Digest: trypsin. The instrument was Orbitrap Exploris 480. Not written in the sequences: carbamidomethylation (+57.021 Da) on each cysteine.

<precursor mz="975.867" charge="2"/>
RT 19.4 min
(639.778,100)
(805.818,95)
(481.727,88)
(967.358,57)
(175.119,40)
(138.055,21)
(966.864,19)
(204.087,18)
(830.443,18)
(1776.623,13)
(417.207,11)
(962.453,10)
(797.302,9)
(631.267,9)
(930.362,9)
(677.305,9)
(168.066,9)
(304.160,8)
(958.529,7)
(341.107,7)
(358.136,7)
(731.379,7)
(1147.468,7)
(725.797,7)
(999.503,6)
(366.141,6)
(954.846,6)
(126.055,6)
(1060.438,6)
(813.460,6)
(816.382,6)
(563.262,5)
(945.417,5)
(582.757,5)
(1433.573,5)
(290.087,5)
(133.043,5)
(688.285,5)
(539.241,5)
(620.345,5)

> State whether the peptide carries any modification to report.
Yes, the following: cyclisation to pyroglutamate on the N-terminus.

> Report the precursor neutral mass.
Taking the proton mass 1.00728 off the m/z and then multiplying by 2 gives 1949.719 Da.

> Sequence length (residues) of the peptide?
The peptide has 16 residues.

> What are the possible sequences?
(pyro)-QNDCGDNSDERNCVER [confident, 99%]

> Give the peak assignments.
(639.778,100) [y10^2+]
(805.818,95) [y13^2+]
(481.727,88) [unknown]
(967.358,57) [parent-NH3^2+]
(175.119,40) [y1]
(138.055,21) [unknown]
(966.864,19) [parent-H2O^2+]
(204.087,18) [unknown]
(830.443,18) [unknown]
(1776.623,13) [b15]
(417.207,11) [unknown]
(962.453,10) [y7]
(797.302,9) [y13-NH3^2+]
(631.267,9) [y10-NH3^2+]
(930.362,9) [unknown]
(677.305,9) [y5]
(168.066,9) [unknown]
(304.160,8) [y2]
(958.529,7) [unknown]
(341.107,7) [b3]
(358.136,7) [unknown]
(731.379,7) [unknown]
(1147.468,7) [unknown]
(725.797,7) [y12^2+]
(999.503,6) [unknown]
(366.141,6) [unknown]
(954.846,6) [unknown]
(126.055,6) [unknown]
(1060.438,6) [y8-NH3]
(813.460,6) [unknown]
(816.382,6) [y6-NH3]
(563.262,5) [y4]
(945.417,5) [y7-NH3]
(582.757,5) [y9^2+]
(1433.573,5) [y12-NH3]
(290.087,5) [unknown]
(133.043,5) [immonium C(cam)]
(688.285,5) [y11-H2O^2+]
(539.241,5) [y8^2+]
(620.345,5) [unknown]

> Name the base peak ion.
The peak at m/z 639.778 is the ion y10^2+, which here means the last 10 residues (NSDERNCVER), charge 2+.